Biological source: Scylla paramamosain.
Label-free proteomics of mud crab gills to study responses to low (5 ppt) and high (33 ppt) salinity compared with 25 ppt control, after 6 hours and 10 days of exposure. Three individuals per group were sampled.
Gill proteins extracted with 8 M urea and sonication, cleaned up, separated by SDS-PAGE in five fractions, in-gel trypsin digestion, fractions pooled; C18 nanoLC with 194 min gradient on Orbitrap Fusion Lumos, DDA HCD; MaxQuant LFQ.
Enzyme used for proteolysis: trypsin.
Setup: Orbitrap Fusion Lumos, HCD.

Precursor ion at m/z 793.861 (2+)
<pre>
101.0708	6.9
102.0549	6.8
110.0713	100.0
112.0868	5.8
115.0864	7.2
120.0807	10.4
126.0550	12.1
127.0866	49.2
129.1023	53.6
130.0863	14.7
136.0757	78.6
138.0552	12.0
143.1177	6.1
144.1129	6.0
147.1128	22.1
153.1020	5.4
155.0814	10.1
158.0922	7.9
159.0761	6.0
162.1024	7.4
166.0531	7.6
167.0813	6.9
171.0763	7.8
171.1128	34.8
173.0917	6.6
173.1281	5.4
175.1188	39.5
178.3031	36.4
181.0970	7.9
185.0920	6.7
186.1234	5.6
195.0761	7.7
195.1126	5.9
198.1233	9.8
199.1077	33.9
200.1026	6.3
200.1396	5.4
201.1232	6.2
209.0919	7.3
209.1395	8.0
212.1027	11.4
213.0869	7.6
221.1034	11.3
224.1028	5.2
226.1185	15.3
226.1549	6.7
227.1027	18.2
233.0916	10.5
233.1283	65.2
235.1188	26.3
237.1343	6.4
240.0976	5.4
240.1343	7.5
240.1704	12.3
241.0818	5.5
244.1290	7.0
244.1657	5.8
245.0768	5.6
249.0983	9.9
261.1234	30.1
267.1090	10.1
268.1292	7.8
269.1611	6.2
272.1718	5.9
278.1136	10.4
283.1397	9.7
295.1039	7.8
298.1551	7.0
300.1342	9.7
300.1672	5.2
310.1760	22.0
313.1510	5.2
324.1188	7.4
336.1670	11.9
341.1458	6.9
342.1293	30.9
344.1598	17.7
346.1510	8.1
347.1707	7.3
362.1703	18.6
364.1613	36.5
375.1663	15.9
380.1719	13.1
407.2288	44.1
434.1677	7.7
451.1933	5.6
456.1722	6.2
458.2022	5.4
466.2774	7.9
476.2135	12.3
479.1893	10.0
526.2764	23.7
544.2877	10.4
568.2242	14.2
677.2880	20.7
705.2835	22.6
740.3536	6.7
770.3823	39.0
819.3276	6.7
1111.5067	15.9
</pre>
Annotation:
ion	m/z
y1 +K	147.1128
y2 +Y	310.1760
y3 +P	407.2288
y4 +H	544.2877
y6 +PE	770.3823
y9 +PED	1111.5067
b2 +TP	199.1077
b3 +Y	362.1703
b4 +N	476.2135
y1-H2O	129.1023
y1-NH3	130.0863
y4-H2O	526.2764
b2-H2O	181.0970
b3-H2O	344.1598
b4-H2O	458.2022
a2	171.1128
internal PED-H2O	324.1188
internal NPE	341.1458
internal PED	342.1293
internal PEH-H2O	346.1510
internal PEH	364.1613
internal PYN	375.1663
internal NPED	456.1722
internal DPEH	479.1893
internal PEDPE	568.2242
internal PEDPEH	705.2835
imm E	102.0549
imm H	110.0713
imm Y	136.0757
Top hit: TPYNPEDPEHPYK
Est. probability: 0.99
Chemical formula: C72H99N17O24 | Monoisotopic mass: 1585.7049 Da | Bonds covered: 8 of 12 | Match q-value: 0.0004 | Protein: Nidogen (O3P69_001683, A0AAW0V3S5) | Protein's organism: Scylla paramamosain